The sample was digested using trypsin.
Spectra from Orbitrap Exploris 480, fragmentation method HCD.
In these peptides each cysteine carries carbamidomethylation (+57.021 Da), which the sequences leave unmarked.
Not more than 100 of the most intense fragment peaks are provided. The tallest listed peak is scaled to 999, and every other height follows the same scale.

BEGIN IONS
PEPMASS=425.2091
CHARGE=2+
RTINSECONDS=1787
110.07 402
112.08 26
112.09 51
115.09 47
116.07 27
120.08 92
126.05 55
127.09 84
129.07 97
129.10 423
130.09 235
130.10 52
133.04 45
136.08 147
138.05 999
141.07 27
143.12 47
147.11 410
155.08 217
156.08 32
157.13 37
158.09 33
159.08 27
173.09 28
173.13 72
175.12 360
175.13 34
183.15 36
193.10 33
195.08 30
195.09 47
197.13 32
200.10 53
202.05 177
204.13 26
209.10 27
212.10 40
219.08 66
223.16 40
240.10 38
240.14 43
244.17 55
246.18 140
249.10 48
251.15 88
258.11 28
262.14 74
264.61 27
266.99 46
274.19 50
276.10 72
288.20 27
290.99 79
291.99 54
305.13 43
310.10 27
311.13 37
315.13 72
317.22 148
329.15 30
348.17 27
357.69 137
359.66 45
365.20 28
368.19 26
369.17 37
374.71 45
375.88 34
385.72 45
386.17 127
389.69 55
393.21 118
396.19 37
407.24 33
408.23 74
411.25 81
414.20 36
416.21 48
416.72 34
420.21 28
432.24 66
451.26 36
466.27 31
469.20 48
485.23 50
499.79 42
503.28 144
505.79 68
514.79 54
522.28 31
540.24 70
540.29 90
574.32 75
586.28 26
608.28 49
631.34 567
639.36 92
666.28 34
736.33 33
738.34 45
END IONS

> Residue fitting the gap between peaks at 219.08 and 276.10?
The gap amounts to 57.02; the matching residue is glycine (G) at residue mass 57.02.

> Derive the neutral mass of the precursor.
848.404 Da, the result of (m/z minus 1.00728) times 2.

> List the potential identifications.
AM[Oxidation]GAADAVK (very strong)

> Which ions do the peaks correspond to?
129.10: y1-H2O+ | 130.09: y1-NH3+ | 147.11: y1+ | 155.08: b2-CH4SO+ | 200.10: int. GAA | 212.10: b3-CH4SO+ | 219.08: b2+ | 246.18: y2+ | 258.11: int. AAD | 276.10: b3+ | 315.13: int. GAAD | 317.22: y3+ | 329.15: int. AADA | 357.69: y8-CH4SO++ | 389.69: y8++ | 393.21: precursor-CH4SO++ | 416.21: precursor-H2O++ | 432.24: y4+ | 469.20: b6-CH4SO+ | 503.28: y5+ | 540.24: b7-CH4SO+ | 574.32: y6+ | 631.34: y7+

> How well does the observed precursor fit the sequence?
-3.0 ppm, based on a calculated m/z of 425.2104.

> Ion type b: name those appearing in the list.
b2 and b3.

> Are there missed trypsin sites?
None present.

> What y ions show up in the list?
y1, y2, y3, y4, y5, y6, y7 and y8.